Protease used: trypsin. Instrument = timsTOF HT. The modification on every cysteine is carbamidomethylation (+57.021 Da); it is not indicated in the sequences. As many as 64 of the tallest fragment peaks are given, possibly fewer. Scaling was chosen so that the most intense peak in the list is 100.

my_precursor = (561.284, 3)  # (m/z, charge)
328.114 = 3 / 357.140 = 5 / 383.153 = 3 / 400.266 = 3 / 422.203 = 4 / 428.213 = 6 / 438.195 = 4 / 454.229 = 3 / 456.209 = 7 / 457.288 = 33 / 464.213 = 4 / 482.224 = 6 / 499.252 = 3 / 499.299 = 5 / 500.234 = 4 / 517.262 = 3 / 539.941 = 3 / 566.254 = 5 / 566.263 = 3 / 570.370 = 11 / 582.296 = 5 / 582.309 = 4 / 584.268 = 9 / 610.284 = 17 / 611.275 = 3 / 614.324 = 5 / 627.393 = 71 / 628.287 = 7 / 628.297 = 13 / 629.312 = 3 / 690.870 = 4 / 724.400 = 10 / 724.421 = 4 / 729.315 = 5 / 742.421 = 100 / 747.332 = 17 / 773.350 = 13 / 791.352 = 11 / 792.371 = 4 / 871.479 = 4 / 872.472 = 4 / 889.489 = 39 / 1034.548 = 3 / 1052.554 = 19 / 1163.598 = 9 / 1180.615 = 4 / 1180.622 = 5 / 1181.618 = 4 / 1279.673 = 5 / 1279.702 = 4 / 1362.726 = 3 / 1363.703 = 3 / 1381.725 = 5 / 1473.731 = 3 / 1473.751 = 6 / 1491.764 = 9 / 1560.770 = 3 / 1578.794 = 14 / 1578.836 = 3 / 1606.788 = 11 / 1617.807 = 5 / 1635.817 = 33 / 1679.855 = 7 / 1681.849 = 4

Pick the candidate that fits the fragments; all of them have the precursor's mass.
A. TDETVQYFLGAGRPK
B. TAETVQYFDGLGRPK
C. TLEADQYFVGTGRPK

Option B: TAETVQYFDGLGRPK. Counting the matched b and y ions gives 2 for A, 10 for B and 2 for C.

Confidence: 0.90
Fragment assignments:
400.266  y3
457.288  y4
570.370  y5
627.393  y6
742.421  y7
889.489  y8
1052.554  y9
1180.615  y10
1279.673  y11
690.870  y12++
724.400  y7-H2O
871.479  y8-H2O
872.472  y8-NH3
1034.548  y9-H2O
1163.598  y10-NH3
582.296  y10-NH3++
1362.726  y12-H2O
1363.703  y12-NH3
1491.764  y13-H2O
1681.849  p
1181.618  y10 13C